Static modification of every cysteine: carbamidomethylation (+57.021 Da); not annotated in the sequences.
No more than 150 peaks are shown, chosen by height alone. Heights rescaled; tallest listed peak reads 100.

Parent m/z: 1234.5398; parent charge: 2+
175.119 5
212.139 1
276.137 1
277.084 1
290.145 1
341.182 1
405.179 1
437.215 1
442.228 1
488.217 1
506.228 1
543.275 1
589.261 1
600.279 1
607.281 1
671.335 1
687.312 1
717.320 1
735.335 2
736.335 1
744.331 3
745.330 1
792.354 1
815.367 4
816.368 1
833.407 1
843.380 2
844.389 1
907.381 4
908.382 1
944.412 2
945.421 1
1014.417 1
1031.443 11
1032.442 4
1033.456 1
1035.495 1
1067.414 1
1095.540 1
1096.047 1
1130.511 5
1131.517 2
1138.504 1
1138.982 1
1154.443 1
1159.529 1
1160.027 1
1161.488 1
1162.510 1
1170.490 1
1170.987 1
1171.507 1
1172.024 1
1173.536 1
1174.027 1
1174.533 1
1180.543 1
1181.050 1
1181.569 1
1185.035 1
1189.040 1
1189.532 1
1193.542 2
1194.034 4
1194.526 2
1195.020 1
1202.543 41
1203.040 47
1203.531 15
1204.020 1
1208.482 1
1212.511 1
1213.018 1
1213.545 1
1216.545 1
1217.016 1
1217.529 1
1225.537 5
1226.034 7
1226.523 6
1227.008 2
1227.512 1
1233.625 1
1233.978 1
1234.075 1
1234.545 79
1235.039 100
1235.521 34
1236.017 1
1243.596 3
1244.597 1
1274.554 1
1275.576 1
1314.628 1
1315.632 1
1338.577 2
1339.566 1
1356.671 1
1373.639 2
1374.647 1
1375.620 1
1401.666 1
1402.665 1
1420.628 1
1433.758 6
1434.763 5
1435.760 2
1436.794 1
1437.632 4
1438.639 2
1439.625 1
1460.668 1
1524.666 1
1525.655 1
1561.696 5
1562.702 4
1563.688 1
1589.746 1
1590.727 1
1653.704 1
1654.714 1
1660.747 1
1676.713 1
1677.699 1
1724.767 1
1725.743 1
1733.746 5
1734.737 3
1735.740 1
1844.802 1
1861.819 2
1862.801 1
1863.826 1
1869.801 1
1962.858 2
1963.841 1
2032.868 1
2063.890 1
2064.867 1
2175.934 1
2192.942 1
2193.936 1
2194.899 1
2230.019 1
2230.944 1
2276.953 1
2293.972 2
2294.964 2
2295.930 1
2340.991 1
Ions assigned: y1 +R = 175.12, y2 +D = 290.15, y3 +F = 437.22, y4 +Y = 600.28, y5 +S = 687.31, y6 +G = 744.33, y7 +A = 815.37, y8 +E = 944.41, y9 +S = 1031.44, y10 +V = 1130.51, y11 +L = 1243.60, y12 +A = 1314.63, y13 +S = 1401.67, y14 +C = 1561.70, y15 +D = 1676.71, y16 +G = 1733.75, y17 +Q = 1861.82, y18 +T = 1962.86, y19 +T = 2063.89, y20 +E = 2192.94, y21^2 +M[Oxidation] = 1170.49, b2 +KM[Oxidation] = 276.14, b3 +E = 405.18, b4 +T = 506.23, b5 +T = 607.28, b6 +Q = 735.34, b7 +G = 792.35, b8 +D = 907.38, b9 +C = 1067.41, b10 +S = 1154.44, b12 +AL = 1338.58, b13 +V = 1437.63, b14 +S = 1524.67, b15 +E = 1653.70, b21 = 2293.97, y9-NH3 = 1014.42, y20-NH3 = 2175.93, y21-H2O^2 = 1161.49, b2-CH4SO = 212.14, b3-CH4SO = 341.18, b4-CH4SO = 442.23, b4-H2O = 488.22, b5-CH4SO = 543.28, b5-H2O = 589.26, b6-CH4SO = 671.34, b6-H2O = 717.32, b8-CH4SO = 843.38, b13-CH4SO = 1373.64, b14-CH4SO = 1460.67, b16-CH4SO = 1660.75, b21-NH3 = 2276.95, b21-NH3^2 = 1138.98, prec-CH4SO^2 = 1202.54, prec-H2O^2 = 1225.54, prec^2 = 1234.55, int(M[Oxidation]E) = 277.08, b6 iso1 = 736.34, y6 iso1 = 745.33, y7 iso1 = 816.37, b8-CH4SO iso1 = 844.39, b8 iso1 = 908.38, y8 iso1 = 945.42, y9 iso1 = 1032.44, y10 iso1 = 1131.52, y21^2 iso1 = 1170.99, prec-CH4SO^2 iso1 = 1203.04, prec-H2O^2 iso1 = 1226.03, prec^2 iso1 = 1235.04, y11 iso1 = 1244.60, y12 iso1 = 1315.63, b13-CH4SO iso1 = 1374.65, y13 iso1 = 1402.67, b13 iso1 = 1438.64, y14 iso1 = 1562.70, b15 iso1 = 1654.71, y16 iso1 = 1734.74, y16 iso2 = 1735.74, y20 iso1 = 2193.94, b21 iso1 = 2294.96
Rank 1: KM[Oxidation]ETTQGDCSALVSEAGSYFDR [firm]
Modifications: oxidation on M2
Theoretical neutral mass: 2467.0632 Da
Precursor mass error: +0.8 ppm
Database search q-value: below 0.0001
Observed mass: 2467.065 Da
Residues the ladder does not order: none

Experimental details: The sample: organism: Synechococcus; treatment: cyanophage infection. Proteolysis: trypsin. For these measurements the instrument was Q Exactive and fragmentation was done by HCD.